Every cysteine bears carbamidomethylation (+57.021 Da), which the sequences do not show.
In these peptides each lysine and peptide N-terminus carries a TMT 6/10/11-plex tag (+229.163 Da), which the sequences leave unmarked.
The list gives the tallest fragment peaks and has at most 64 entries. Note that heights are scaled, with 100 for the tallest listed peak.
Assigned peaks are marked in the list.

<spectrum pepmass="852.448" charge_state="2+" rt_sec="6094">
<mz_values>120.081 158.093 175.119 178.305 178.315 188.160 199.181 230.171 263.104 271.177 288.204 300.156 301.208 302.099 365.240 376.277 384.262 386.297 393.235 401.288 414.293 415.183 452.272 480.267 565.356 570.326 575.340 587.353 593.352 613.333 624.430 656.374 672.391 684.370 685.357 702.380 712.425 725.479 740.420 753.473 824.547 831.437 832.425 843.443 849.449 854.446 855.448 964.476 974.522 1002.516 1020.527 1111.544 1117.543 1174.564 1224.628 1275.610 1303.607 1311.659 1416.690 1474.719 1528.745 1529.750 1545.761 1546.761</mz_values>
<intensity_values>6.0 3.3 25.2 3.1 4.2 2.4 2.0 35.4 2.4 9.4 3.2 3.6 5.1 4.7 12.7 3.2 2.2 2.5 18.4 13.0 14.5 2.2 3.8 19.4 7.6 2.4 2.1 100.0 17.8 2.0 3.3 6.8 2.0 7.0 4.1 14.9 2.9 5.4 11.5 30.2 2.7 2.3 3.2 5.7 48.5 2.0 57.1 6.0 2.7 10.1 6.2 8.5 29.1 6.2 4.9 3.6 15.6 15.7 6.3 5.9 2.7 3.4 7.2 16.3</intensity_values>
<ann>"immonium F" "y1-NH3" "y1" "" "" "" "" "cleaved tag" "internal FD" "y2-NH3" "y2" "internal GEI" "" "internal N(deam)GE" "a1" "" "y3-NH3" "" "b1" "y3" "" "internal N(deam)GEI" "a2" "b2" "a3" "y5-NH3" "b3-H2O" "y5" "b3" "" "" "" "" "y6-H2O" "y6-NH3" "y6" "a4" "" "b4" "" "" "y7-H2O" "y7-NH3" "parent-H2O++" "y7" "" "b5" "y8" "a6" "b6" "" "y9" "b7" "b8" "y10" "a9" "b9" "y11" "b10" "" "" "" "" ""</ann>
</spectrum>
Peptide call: YSLFDFN(deam)GEILR, firm, 99%
PTMs: deamidation on N7; Formula: C77[13C]4H119N16[15N]O23; Monoisotopic mass: 1702.8769 Da; Backbone bonds with an ion: 11 of 11; Organism: Arabidopsis thaliana; Precursor neutral mass: 1702.881 Da

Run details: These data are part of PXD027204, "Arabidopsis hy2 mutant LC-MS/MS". Biological source: Arabidopsis thaliana. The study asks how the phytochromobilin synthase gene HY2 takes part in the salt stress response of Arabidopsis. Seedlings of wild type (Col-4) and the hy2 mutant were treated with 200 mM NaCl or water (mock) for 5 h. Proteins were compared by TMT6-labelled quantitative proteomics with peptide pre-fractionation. Sample conditions: strain: Col-4; material: seedlings; genotype: wild type; medium: half-strength Murashige and Skoog, 1% sucrose, agar; fraction: 5. Digestion protease: trypsin. Mass spectrometer Orbitrap Fusion Lumos, fragmentation HCD.